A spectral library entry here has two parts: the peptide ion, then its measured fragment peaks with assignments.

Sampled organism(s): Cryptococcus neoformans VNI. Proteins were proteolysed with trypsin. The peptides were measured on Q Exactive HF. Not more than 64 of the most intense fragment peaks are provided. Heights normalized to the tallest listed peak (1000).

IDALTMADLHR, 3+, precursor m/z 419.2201
56.0501|16
60.0450|27
69.0704|43
70.0657|28
72.0813|46
74.0605|26 (imm T)
84.0448|10
84.0812|14
86.0968|1000 (imm L/I)
104.0531|43 (imm M)
110.0714|11 (imm H)
120.0808|65
129.1021|28
130.0861|15
136.0756|17
143.1176|24
147.1125|39
157.0969|25
157.1333|94 (AL-CO internal)
159.0762|32 (DA-CO internal)
173.1282|42
175.1187|64 (y1)
183.1125|49
185.1282|50 (AL internal)
185.1646|10
187.0710|77 (DA internal)
187.1438|28 (LT-CO internal)
197.1282|10 (LT-H2O internal)
199.1803|14
201.1230|106 (a2)
205.1002|43 (TM-CO internal)
207.1125|264
213.1225|38
215.1386|33 (LT internal)
229.1179|121 (b2)
233.0950|24 (TM internal)
235.1072|58
260.1961|16
268.1648|11 (ALT-H2O internal)
272.1599|12 (a3)
286.1753|29 (ALT internal)
300.1547|74 (b3)
312.1771|40 (y2)
344.1802|16
367.2344|11
371.6861|17 (y6²⁺)
373.2799|13
383.1915|35
401.2021|35 (DALT internal)
410.2335|30
422.2096|46 (y7²⁺)
425.2612|47 (y3)
478.7515|19 (y8²⁺)
502.3198|11
505.2640|11 (y9-H2O²⁺)
514.2311|11
514.2715|16 (y9²⁺)
540.2876|61 (y4)
562.7786|10 (y10-H2O²⁺)
571.7819|18 (y10²⁺)
603.3696|124
611.3246|120 (y5)
742.3646|49 (y6)
843.4125|31 (y7)
Conf.: near certain, 99%

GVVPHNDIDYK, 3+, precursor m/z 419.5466
52.9149|11
55.0550|46
58.9853|12
62.0647|13
62.4309|12
69.5484|12
70.0659|157 (imm P)
72.0815|715 (imm V)
73.1156|14
79.7723|12
84.0451|14
84.0815|71 (imm K-NH3)
86.0971|236 (imm L/I)
101.0715|20
110.0717|75 (imm H)
120.0811|36
129.0661|17
129.1025|1000 (a2)
130.0865|46 (y1-NH3)
136.0759|56 (imm Y)
141.1024|29
143.1179|24
147.1130|105 (y1)
149.0231|17
157.0974|268 (b2)
166.0614|38
169.1334|32 (VP-CO internal)
171.1490|23
173.1289|35
185.1650|148
189.6513|13
197.1287|19 (VP internal)
201.1234|67 (DI-CO internal)
204.1344|40
211.1445|50
213.1598|35
214.1828|212
223.1078|17
229.1183|15 (DI internal)
235.1189|89 (PH internal)
252.1094|16 (HN internal)
256.1659|35 (b3)
292.1653|29 (y2-H2O)
310.1763|423 (y2)
330.6670|13
363.6930|20
435.5079|13
452.7112|64 (y7²⁺)
464.1900|16 (PHND internal)
470.1816|14
501.2397|90 (y8²⁺)
538.2864|16 (y4)
545.7654|17
550.7725|35 (y9²⁺)
590.4826|13
595.2462|89
626.2973|110
653.3165|16 (y5)
692.2997|43 (PHNDID internal)
725.3653|19
767.3584|44 (y6)
772.5184|13
773.1694|12
791.3691|25
Conf.: near certain, 99%

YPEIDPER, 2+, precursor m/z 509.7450
56.0501|68
60.0450|56
70.0657|661 (imm P)
72.0813|296
74.0605|107
84.0448|68 (imm E-H2O)
84.0812|485
86.0968|742 (imm L/I)
87.0556|45
88.0397|46 (imm D)
101.0712|68
101.1077|44
102.0553|56 (imm E)
110.0715|153
120.0809|314
127.0865|172
129.1022|677
130.0862|129
136.0756|603 (imm Y)
143.1177|193
147.0436|48
147.1126|354
171.1128|80
175.0898|105
175.1187|191 (y1)
185.1645|70
197.1282|93
199.1076|110 (PE-CO internal)
201.1230|45
213.2304|210
214.1544|62
215.1392|53
217.1366|76
219.1489|216
221.1281|617
225.1228|59
227.1023|233 (PE internal)
233.1280|280 (a2)
242.1858|56
247.1436|54
249.1227|127
256.0921|46
260.1966|146
261.1230|245 (b2)
266.1131|53
285.1342|62
295.1181|50
313.1297|70
330.1289|58
361.1824|119
390.1645|136 (b3)
401.2133|705 (y3)
428.2131|1000 (y7²⁺)
455.2121|131 (PEID internal)
460.2504|129
478.2126|48
499.7623|133
500.2830|120
516.2405|187 (y4)
618.2763|87 (b5)
629.3242|239 (y5)
661.3088|96
758.3654|183 (y6)
769.3696|136
Conf.: near certain, 99%

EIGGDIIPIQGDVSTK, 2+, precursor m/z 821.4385
58.9043|47
63.9050|41
70.0656|56 (imm P)
72.0814|72 (imm V)
74.0751|54
74.6571|46
78.9863|52
86.0969|260 (imm L/I)
101.0712|62 (imm Q)
129.8319|47
156.5860|49
187.1075|95 (VS internal)
189.5866|53
197.1286|103
197.6950|46
201.1231|61
215.1387|675 (a2)
225.1229|163 (b2-H2O)
227.1759|81 (II internal)
228.1332|75 (IGG internal)
230.0769|265 (GGD internal)
243.1332|232 (b2)
260.2155|51
282.1441|81 (b3-H2O)
300.1540|57 (b3)
304.0336|167
315.1654|99
335.1921|154 (y3)
339.1660|83 (b4-H2O)
339.5361|60
341.2169|79
343.1606|414 (IGGD internal)
356.2151|82
407.7768|61
428.2510|102
438.2354|77
454.1929|937 (b5-H2O)
456.2443|310
465.6183|58
472.2030|386 (b5)
511.2498|61 (PIQGD internal)
539.2823|391
549.2864|63 (y5)
557.2919|271 (a6)
567.2765|853 (b6-H2O)
585.2870|1000 (b6)
606.3057|117 (y6)
670.3762|173 (a7)
675.1786|58
680.3620|137 (b7-H2O)
698.3712|362 (b7)
713.5471|111
734.3701|68 (y7)
944.5012|342 (y9)
1253.1782|62
Conf.: near certain, 99%

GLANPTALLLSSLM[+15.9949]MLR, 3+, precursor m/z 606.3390
56.0502|17
60.0451|32 (imm S)
64.9015|16
65.8718|16
69.0706|19
70.0657|80 (imm P)
72.0813|107
79.1040|17
84.0450|35
84.0813|26
86.0969|1000 (imm L/I)
87.0558|63 (imm N)
88.0399|21
102.0555|30
104.0532|23 (imm M)
110.0714|23
116.0708|82
120.0810|23
129.1024|43
136.0755|18
143.1176|146 (a2)
147.1126|46
165.3699|16
171.1129|115 (b2)
172.0711|18
175.1188|79 (y1)
183.1133|16 (LS-H2O internal)
186.0871|17 (AN internal)
201.1232|35 (LS internal)
209.1032|27
227.1750|42 (LL internal)
239.0948|43
240.1337|17
242.1497|43 (b3)
246.1805|28
252.1342|23 (PTA-H2O internal)
270.1440|26 (PTA internal)
288.2022|20 (y2)
295.1024|42
304.1008|50
314.1713|17
315.1700|18
356.1923|31 (b4)
358.4425|17
369.1219|23
419.2442|24 (y3)
426.2518|23
438.1968|28
543.3854|59
544.2286|27
566.2785|62 (y4)
588.2166|27
615.3749|19
623.3127|52
672.4298|64
679.3610|24 (y5)
694.1323|16
713.4379|46
738.4186|17 (b8)
766.3896|53 (y6)
789.4255|17 (y7-CH4SO)
851.4999|21 (b9)
853.4215|26 (y7)
1189.4125|16
Conf.: very likely, 90%
Alternative assignments: GLANPTALLLSSLMM[+15.9949]LR (long shot, 5%)